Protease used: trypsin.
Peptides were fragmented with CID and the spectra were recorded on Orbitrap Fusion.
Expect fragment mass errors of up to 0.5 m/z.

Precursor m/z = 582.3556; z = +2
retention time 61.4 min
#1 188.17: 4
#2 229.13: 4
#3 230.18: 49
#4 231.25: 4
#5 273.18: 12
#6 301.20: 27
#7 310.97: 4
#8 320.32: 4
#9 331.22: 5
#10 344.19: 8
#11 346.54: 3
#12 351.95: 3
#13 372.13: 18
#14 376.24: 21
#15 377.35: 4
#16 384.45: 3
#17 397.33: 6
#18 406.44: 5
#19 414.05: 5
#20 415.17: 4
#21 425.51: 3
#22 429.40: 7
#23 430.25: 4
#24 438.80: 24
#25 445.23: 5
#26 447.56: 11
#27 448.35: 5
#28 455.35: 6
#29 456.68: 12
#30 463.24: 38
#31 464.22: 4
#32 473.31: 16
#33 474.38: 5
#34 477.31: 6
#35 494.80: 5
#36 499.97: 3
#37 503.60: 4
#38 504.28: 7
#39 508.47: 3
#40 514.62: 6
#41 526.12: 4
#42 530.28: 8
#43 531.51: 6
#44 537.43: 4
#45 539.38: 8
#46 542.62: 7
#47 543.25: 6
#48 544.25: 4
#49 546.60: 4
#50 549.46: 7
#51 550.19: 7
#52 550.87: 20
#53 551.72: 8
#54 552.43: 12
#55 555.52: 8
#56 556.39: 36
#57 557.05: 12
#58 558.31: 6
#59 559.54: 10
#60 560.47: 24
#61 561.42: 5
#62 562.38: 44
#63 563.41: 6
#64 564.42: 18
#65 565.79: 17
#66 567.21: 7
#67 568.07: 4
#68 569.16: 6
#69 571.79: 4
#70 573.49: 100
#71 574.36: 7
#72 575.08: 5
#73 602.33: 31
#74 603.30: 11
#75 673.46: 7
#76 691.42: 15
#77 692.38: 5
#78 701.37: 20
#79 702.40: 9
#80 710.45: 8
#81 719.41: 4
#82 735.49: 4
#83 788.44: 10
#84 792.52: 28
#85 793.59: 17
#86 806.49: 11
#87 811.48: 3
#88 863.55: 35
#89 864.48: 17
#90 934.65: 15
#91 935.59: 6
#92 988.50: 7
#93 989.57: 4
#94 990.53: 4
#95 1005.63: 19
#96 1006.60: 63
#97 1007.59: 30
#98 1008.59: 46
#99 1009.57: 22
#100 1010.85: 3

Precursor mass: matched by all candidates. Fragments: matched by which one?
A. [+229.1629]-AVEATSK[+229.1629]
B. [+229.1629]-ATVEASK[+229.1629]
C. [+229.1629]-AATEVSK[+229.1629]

C; [+229.1629]-AATEVSK[+229.1629]. How many b and y ions match? 7 for A, 6 for B and 13 for C.

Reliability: 0.99
Matched peaks: {"y1": 376.24, "y2": 463.24, "y3": 562.38, "y4": 691.42, "y5": 792.52, "y6": 863.55, "b1": 301.20, "b2": 372.13, "b3": 473.31, "b4": 602.33, "b5": 701.37, "b6": 788.44, "b3-H2O": 455.35, "a1": 273.18, "a2": 344.19, "precursor-H2O 2+": 573.49, "y1 M+1": 377.35, "y2 M+1": 464.22, "b3 M+1": 474.38, "y3 M+1": 563.41, "b4 M+1": 603.30, "y4 M+1": 692.38, "b5 M+1": 702.40, "y5 M+1": 793.59, "y6 M+1": 864.48}